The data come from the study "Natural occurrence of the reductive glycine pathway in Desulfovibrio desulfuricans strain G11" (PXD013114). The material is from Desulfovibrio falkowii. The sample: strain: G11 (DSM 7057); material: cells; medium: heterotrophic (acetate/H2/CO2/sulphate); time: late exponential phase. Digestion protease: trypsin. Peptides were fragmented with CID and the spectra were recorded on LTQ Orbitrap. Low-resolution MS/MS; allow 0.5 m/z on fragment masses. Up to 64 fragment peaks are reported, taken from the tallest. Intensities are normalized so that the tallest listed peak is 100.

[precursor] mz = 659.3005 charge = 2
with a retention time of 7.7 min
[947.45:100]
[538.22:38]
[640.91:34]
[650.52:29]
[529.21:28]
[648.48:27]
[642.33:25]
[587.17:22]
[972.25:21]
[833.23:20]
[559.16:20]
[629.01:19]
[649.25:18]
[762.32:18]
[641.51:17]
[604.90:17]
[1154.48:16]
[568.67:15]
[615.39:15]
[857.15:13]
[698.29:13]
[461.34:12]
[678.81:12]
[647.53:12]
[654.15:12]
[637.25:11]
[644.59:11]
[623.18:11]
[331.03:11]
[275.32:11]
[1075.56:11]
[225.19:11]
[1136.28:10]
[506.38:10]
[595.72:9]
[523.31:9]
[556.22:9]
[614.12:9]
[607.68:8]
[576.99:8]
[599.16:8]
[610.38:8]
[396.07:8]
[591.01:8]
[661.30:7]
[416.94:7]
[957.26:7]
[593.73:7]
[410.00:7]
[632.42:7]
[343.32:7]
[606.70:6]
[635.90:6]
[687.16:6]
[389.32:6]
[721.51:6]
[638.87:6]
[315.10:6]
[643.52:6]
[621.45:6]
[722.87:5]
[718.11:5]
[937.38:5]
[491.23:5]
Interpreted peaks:
y2 +QK 275.32
y4 +DA 461.34
y6 +DA 647.53
y7 +D 762.32
y8 +A 833.23
y9 +N 947.45
y10 +Q 1075.56
b5 556.22
b9 972.25
b2-H2O 225.19
b6-NH3 654.15
b11-NH3 1154.48
a3 343.32
b5-H2O or y10++ 538.22
p-H2O++ 650.52
Likeliest peptide: LEQNADDADAQK - 99%
Chemical formula: C52H84N16O24
Monoisotopic mass: 1316.5844 Da
Precursor mass error: +1.5 ppm
Explained intensity: 37%
Cleavages seen: 8 of 11
From protein: OmpH family outer membrane protein (Defa_01100, A0ABQ0E4J0)
Measured neutral mass: 1316.586 Da